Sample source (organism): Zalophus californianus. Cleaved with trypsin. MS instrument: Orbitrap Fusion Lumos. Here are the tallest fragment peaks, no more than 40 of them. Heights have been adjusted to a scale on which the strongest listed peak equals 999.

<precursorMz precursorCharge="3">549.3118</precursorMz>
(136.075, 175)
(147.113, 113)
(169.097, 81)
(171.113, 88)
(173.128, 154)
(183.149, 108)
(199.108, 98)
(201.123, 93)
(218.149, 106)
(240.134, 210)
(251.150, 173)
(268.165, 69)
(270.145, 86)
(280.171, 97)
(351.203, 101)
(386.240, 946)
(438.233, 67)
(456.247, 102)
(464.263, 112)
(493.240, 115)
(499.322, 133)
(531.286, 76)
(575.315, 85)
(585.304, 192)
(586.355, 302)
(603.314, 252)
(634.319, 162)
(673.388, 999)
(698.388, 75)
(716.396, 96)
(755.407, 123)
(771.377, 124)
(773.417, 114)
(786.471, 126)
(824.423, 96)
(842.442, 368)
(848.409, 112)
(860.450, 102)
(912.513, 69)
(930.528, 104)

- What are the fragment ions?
  y7 = 673.388 | y4 = 386.240 | b9-H2O = 842.442 | y6 = 586.355 | b6 = 603.314 | int PAA = 240.134 | b6-H2O = 585.304 | y5 = 499.322 | y8 = 786.471 | b8-H2O = 755.407 | b8 = 773.417 | y1 = 147.113 | y2 = 218.149 | y10 = 930.528 | b9 = 860.450 | b5 = 456.247 | b4-H2O = 351.203 | b2 = 199.108 | b7 = 716.396 | y2-NH3 = 201.123 | a2 = 171.113 | a6 = 575.315 | int PA = 169.097 | b7-H2O = 698.388 | int PIG = 268.165 | y10-H2O = 912.513 | b5-H2O = 438.233

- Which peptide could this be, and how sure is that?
  TPIGSFLGSLSSLPAAK [very strong]